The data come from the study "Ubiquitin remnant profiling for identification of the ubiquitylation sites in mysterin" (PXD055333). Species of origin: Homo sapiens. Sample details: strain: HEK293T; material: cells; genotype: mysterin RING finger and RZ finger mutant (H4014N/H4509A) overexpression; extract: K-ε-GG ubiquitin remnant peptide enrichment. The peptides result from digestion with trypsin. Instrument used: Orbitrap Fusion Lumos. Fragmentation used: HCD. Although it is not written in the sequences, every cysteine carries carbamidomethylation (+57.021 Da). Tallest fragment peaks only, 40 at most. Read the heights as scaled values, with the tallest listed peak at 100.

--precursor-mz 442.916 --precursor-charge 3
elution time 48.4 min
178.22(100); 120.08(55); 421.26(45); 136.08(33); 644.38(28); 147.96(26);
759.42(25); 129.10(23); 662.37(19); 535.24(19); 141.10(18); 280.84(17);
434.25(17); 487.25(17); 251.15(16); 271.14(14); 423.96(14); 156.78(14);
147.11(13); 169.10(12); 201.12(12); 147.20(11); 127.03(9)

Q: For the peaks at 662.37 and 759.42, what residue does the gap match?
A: It works out to 97.05, which fits proline (P) (residue mass 97.05).

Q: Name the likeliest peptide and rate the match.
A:
- HIAVFPCK[+114.0429]IK, probability 99%

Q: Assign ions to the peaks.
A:
| m/z | ion |
|---|---|
| 120.08 | F immonium |
| 129.10 | y1-H2O |
| 147.11 | y1 |
| 251.15 | b2 |
| 421.26 | b4 |
| 662.37 | y4 |
| 759.42 | y5 |